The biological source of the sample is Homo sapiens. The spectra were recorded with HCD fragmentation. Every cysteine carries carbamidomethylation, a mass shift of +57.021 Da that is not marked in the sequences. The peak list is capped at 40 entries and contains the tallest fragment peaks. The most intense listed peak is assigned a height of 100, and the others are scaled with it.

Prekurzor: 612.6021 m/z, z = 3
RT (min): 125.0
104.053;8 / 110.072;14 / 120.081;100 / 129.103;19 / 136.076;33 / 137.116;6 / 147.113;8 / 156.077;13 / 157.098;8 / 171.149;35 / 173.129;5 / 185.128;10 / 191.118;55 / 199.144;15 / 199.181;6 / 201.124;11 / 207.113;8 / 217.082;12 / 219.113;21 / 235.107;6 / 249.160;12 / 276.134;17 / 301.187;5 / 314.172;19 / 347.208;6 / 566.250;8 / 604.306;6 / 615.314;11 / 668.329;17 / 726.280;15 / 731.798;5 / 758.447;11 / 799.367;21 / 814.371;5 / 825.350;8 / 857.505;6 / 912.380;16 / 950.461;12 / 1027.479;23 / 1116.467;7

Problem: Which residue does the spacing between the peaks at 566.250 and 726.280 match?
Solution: That is a gap of 160.030, so it matches cysteine (C) with carbamidomethylation (residue mass 160.031).

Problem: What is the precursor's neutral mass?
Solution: The value is 1834.784 Da, the product of (m/z − 1.00728) and 3.

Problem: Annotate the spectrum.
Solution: y1 = 156.077, y4 = 566.250, y5 = 726.280, y6 = 825.350, y7 = 912.380, y9 = 1116.467, b2 = 219.113, b3 = 276.134, a2 = 191.118, internal-GV-CO = 129.103, internal-GV = 157.098, internal-VT-CO = 173.129, internal-VT = 201.124, internal-FS-CO = 207.113, internal-TD = 217.082, internal-FS = 235.107, imm H = 110.072, imm F = 120.081

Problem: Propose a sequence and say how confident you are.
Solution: {"AFGVTDEGFSVCCHIH": "very strong, 99%"}

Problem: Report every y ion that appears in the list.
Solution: y1, y4, y5, y6, y7 and y9.

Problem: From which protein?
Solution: DNA polymerase delta catalytic subunit (POLD1, P28340), residues 127 to 142.

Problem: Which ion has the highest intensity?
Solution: The peak at m/z 120.081 comes from imm F, that is, the immonium ion of phenylalanine.

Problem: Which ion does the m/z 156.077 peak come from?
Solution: m/z 156.077 is due to y1, that is, the last residue (H), charge 1+.